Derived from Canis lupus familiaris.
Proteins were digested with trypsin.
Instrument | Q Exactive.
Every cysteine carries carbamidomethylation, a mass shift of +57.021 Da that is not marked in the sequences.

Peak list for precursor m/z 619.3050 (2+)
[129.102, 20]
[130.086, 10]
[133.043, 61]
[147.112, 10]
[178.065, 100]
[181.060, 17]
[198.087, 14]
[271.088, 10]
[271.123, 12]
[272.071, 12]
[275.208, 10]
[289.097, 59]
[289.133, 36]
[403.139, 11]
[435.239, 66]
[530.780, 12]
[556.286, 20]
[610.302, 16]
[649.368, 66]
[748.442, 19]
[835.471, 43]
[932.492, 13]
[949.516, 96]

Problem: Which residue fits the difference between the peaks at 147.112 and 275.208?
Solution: Measured gap 128.096 versus residue mass 128.095: a match to lysine (K).

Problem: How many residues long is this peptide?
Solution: A total of 10 residues.

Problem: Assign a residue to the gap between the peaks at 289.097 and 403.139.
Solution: The difference is 114.042, which corresponds to asparagine (N), residue mass 114.043.

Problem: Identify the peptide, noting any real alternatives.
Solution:
- CQNSVTICKK (confidence 99%)

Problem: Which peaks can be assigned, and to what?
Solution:
y1-H2O	129.102
y1-NH3	130.086
a1	133.043
y1	147.112
b2-H2O	271.088
b2-NH3	272.071
y2	275.208
b2	289.097
int(CK)	289.133
b3	403.139
y3	435.239
y9-NH3^2	530.780
prec-H2O^2	610.302
y5	649.368
y6	748.442
y7	835.471
y8-NH3	932.492
y8	949.516